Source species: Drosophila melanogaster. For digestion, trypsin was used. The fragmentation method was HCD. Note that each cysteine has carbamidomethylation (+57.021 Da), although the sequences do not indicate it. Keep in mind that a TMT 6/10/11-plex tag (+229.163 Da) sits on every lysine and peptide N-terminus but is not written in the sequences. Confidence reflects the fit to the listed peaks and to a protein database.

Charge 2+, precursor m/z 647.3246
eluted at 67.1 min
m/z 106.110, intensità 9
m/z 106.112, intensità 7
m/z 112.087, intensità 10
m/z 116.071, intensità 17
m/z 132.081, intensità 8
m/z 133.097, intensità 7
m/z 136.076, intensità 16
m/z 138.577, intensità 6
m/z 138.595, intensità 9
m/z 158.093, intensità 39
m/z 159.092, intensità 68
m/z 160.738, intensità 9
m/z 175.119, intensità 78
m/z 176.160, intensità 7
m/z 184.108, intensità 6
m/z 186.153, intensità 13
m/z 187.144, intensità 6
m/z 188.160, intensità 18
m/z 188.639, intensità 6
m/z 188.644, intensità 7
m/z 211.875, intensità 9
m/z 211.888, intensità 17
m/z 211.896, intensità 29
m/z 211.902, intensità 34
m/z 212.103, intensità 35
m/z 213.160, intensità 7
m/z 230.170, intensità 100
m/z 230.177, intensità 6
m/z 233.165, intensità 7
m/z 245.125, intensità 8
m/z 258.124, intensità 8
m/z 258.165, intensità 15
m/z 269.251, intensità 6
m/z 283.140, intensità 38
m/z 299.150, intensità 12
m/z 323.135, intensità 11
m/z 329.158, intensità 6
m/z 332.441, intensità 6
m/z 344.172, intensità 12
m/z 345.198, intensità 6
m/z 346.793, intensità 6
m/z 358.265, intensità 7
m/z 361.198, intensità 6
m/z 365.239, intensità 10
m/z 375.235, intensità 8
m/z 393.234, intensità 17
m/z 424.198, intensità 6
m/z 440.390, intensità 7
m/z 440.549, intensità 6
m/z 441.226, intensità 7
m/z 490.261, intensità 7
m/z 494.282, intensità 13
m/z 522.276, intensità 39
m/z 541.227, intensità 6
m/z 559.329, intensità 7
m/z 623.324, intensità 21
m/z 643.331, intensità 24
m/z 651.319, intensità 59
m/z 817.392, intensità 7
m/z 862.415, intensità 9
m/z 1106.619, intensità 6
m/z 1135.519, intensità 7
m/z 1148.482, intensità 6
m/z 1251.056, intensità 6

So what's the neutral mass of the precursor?
1292.635 Da = 2 × (m/z − 1.00728).

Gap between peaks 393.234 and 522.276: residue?
The peaks are 129.042 apart, matching glutamate (E) with residue mass 129.043.

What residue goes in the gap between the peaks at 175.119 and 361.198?
The distance between the peaks is 186.079, which fits the residue mass of tryptophan (W), 186.079.

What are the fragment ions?
175.119 = y1; 361.198 = y2; 643.331 = y5; 393.234 = b1; 522.276 = b2; 651.319 = b3; 862.415 = b5; 158.093 = y1-NH3; 344.172 = y2-NH3; 365.239 = a1; 494.282 = a2; 623.324 = a3; 184.108 = internal PN-CO; 212.103 = internal PN; 258.124 = internal AW; 283.140 = internal PNA; 112.087 = Imm-R-NH3; 136.076 = Imm-Y; 159.092 = Imm-W; 230.170 = whole tag

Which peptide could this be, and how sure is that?
1) YEEPNAWR | 99%

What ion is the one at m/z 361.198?
m/z 361.198 is y2: the last 2 residues (WR), charge 1+.

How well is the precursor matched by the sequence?
The mass error is -0.5 ppm, as the calculated m/z is 647.3249.